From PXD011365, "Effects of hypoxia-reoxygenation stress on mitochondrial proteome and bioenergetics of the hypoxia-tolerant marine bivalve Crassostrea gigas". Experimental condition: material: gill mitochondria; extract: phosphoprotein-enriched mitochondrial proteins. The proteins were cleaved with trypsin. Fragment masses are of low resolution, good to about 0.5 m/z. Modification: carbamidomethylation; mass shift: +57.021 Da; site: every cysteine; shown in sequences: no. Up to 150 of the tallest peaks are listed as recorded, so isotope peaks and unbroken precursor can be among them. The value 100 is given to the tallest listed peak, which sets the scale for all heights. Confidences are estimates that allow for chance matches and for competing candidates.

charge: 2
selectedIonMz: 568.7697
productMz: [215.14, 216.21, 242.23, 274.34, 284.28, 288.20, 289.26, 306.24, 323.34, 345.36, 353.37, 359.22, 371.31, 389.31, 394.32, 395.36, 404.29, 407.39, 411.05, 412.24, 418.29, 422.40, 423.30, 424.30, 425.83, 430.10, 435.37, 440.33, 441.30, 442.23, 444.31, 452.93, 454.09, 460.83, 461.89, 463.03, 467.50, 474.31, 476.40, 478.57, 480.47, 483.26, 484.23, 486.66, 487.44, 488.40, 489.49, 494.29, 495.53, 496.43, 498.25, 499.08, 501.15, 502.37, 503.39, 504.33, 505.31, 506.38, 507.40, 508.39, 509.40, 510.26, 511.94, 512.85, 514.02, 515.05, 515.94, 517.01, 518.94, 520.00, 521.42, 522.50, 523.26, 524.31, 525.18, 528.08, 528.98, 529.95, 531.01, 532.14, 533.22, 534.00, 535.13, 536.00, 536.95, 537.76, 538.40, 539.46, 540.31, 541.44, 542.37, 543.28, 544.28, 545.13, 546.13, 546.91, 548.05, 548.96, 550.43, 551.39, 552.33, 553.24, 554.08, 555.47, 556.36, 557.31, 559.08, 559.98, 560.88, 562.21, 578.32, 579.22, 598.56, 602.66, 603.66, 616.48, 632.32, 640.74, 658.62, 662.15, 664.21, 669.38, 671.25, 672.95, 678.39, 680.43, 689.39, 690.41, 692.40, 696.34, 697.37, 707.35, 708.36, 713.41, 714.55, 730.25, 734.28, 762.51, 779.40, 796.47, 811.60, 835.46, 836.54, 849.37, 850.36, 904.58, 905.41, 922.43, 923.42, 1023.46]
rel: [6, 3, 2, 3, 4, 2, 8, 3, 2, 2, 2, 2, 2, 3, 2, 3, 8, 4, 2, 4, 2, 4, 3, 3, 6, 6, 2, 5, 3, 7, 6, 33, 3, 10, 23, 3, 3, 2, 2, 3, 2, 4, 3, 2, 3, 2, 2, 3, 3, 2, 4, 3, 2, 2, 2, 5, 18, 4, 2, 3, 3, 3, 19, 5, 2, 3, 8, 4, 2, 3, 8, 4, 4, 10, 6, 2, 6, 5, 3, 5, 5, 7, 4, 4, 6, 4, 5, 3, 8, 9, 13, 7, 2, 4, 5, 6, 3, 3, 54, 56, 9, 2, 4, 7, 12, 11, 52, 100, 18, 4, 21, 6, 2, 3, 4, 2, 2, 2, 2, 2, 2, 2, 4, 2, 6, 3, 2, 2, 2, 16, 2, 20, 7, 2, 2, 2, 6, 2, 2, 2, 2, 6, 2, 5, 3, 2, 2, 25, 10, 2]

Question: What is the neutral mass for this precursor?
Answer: The calculation (m/z − 1.00728) × 2 returns 1135.525 Da.

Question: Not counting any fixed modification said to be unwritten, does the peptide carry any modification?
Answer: No, none to report.

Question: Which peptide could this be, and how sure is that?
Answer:
1. LTSQEGNTMR (99%)

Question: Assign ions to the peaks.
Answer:
- b_2+, 215.14
- y_2+, 306.24
- b_4-H2O+, 412.24
- y_8-H2O++, 452.93
- y_8++, 461.89
- y_4+, 521.42
- precursor-H2O++, 559.98
- y_5+, 578.32
- y_5+ isotope, 579.22
- y_6+, 707.35
- y_6+ isotope, 708.36
- y_8+, 922.43
- y_8+ isotope, 923.42
- y_9+, 1023.46

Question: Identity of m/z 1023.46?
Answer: m/z 1023.46 corresponds to y_9+, i.e. the last 9 residues (TSQEGNTMR), charge 1+.

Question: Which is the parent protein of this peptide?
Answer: Fibropellin-1 (CGI_10007755, K1PDU1), residues 811 to 820.